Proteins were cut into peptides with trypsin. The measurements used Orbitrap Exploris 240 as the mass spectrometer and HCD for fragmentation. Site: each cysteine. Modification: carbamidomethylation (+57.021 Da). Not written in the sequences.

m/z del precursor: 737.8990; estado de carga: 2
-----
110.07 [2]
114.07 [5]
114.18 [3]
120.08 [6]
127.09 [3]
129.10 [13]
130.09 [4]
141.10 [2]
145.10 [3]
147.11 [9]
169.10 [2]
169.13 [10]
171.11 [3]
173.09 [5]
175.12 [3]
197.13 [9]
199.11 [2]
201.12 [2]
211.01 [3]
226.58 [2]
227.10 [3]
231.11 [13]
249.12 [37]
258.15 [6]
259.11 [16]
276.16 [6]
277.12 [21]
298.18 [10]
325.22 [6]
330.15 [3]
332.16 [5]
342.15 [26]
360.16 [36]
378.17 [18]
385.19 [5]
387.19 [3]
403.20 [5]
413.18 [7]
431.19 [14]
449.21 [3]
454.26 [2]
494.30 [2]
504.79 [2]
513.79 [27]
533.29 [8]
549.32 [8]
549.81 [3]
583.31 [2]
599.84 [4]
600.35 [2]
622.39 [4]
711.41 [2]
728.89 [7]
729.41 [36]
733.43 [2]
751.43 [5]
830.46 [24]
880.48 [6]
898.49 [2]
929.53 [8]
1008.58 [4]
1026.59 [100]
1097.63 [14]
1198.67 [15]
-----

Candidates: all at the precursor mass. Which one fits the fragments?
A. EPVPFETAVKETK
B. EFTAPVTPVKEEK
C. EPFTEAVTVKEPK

B = EFTAPVTPVKEEK. b and y ions with a match: 2 for A, 15 for B and 2 for C.

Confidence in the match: 99%
Peaks accounted for: 1026.59 y9, 249.12 a2, 729.41 y6, 360.16 b3-18, 513.79 y9^2, 830.46 y7, 277.12 b2, 378.17 b3, 259.11 b2-18, 1198.67 y11, 431.19 b4-18, 1097.63 y10, 129.10 y1-18, 169.13 int(PV-28), 298.18 int(PVT), 147.11 y1, 197.13 int(PV), 929.53 y8, 549.32 y10^2, 533.29 y4, 728.89 p-18^2, 325.22 int(PVK), 276.16 y2, 258.15 y2-18, 120.08 imm(F), 173.09 int(TA), 599.84 y11^2, 622.39 int(PVTPVK), 130.09 y1-17, 1008.58 y9-18, 145.10 int(TA-28), 171.11 int(TP-28), 387.19 y3-18, 449.21 b4, 583.31 int(PVKEE), 199.11 int(TP), 711.41 y6-18, 504.79 y9-18^2, 201.12 int(VT), 141.10 int(AP-28), 169.10 int(AP), 494.30 int(PVTPV)